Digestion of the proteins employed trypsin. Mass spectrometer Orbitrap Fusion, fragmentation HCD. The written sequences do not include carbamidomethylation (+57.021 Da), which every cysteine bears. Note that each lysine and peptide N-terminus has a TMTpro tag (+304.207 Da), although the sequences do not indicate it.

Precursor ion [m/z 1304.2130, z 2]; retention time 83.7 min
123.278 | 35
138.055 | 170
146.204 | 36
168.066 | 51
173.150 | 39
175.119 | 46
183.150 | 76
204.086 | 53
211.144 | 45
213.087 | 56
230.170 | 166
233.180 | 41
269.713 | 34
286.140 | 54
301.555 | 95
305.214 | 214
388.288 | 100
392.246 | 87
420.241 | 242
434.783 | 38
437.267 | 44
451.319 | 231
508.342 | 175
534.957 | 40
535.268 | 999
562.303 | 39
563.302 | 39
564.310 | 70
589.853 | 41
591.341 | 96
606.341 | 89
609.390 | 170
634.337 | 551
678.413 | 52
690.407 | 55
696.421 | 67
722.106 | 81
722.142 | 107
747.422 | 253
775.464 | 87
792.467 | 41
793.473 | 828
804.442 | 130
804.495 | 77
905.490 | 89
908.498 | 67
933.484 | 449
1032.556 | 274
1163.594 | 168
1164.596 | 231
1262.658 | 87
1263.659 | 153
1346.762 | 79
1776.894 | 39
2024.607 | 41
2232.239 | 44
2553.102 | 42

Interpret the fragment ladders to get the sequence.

In neutral form, the 2+ precursor at m/z 1304.2130 has a mass of 2606.411 Da.

y series, reading in from the C-terminus, initial value water plus a proton (19.018):
y1 451.319: +432.301 = K(+304.21)
y2 508.342: +57.023 = G
y3 609.390: +101.048 = T
y4 696.421: +87.031 = S
y5 793.473: +97.052 = P
y6 908.498: +115.025 = D
MH+ - last y ion: 1698.92 = a stretch that the mass alone does not identify

With a proton (1.007) as the starting point, the b ladder from the N-terminus reads:
b1 420.241: +419.234 = D with the terminal +304.21
b2 535.268: +115.027 = D
b3 634.337: +99.069 = V
b4 747.422: +113.085 = L/I
b5 804.442: +57.020 = G
b6 933.484: +129.042 = E
b7 1032.556: +99.072 = V
b8 1163.594: +131.038 = M
b9 1262.658: +99.064 = V

The complement of y 908.498 lies 437.27 from b 1262.658: a stretch that the mass alone does not identify

These steps get as far as DDVLGEVMV[gap 437.27]DPSTGK, leaving the gaps open. I and L are not distinguished.

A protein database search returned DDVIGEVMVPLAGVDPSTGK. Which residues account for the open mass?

- PLAGV: calculated 437.264, observed 437.27
Calculated mass 2606.412 Da; observed 2606.411 Da.

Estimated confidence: 99%
Peaks accounted for:
| m/z | ion |
|---|---|
| 183.150 | int(PL-CO) |
| 211.144 | int(PL) |
| 213.087 | int(DP) |
| 286.140 | int(GEV) |
| 305.214 | cleaved tag |
| 392.246 | a1 |
| 420.241 | b1 |
| 451.319 | y1 |
| 508.342 | y2 |
| 535.268 | b2 |
| 606.341 | a3 |
| 609.390 | y3 |
| 634.337 | b3 |
| 678.413 | y4-H2O |
| 696.421 | y4 |
| 747.422 | b4 |
| 775.464 | y5-H2O |
| 793.473 | y5 |
| 804.442 | b5 |
| 905.490 | a6 |
| 908.498 | y6 |
| 933.484 | b6 |
| 1032.556 | b7 |
| 1163.594 | b8 |
| 1164.596 | b8 M+1 |
| 1262.658 | b9 |